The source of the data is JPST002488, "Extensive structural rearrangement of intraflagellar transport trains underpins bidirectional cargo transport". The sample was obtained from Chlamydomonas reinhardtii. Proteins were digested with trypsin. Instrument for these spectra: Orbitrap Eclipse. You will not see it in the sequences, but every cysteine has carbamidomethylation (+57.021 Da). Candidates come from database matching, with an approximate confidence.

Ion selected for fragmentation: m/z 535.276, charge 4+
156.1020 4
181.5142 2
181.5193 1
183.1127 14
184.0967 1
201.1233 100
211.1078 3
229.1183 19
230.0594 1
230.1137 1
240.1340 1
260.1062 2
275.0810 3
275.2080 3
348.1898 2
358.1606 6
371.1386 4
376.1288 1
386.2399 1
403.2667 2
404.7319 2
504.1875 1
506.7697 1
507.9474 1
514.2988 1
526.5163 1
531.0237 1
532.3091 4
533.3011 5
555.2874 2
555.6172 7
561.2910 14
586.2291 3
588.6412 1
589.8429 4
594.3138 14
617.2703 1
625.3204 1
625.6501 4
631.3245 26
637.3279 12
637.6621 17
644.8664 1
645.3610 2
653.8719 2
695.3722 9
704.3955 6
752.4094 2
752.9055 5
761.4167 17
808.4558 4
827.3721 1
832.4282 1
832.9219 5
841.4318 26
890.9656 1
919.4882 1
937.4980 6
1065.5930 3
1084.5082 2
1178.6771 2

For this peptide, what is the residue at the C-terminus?
Residue: lysine (K).

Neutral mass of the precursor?
Result 2137.075 Da; calc: (m/z − 1.00728) × 4.

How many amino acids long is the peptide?
A total of 17 residues.

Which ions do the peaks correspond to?
a2	201.1233
y13^2	841.4318
b2	229.1183
y12^2	761.4167
y15^3 13C	637.6621
y13^3	561.2910
y14^3	594.3138
y15^3	637.3279
y5	695.3722
y11^2	704.3955
y7	937.4980
b3	358.1606
y13-NH3^2	832.9219
y8^2	533.3011
y12-NH3^2	752.9055
y6	808.4558
y4	532.3091
y9^2	589.8429
b2-H2O	211.1078
y8	1065.5930
int. CN	275.0810
y2	275.2080
y12-H2O^2	752.4094
y3	403.2667
int. VC	260.1062
y6^2	404.7319
y9	1178.6771
y10-NH3^2	645.3610
y10^2	653.8719
y5^2	348.1898
int. CNTQ	504.1875
parent-NH3^4	531.0237
y3-NH3	386.2399
int. TQ	230.1137
y13-H2O^2	832.4282
y7-H2O	919.4882
int. CNT	376.1288
y12^3	507.9474
y14^2	890.9656
y10-H2O^2	644.8664
y4-H2O	514.2988

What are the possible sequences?
DIEVCNTQIKELYEQKK
P(correct): 99%
Close rivals: none in contention

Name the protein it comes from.
Uncharacterized protein (CHLRE_04g217914v5, A0A2K3DTF4), residues 877 to 893.

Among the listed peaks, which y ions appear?
y2, y3, y4, y5, y6, y7, y8, y9, y10, y11, y12, y13, y14 and y15.

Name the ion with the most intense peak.
m/z 201.1233, ion a2, the first 2 residues (DI), charge 1+, minus CO.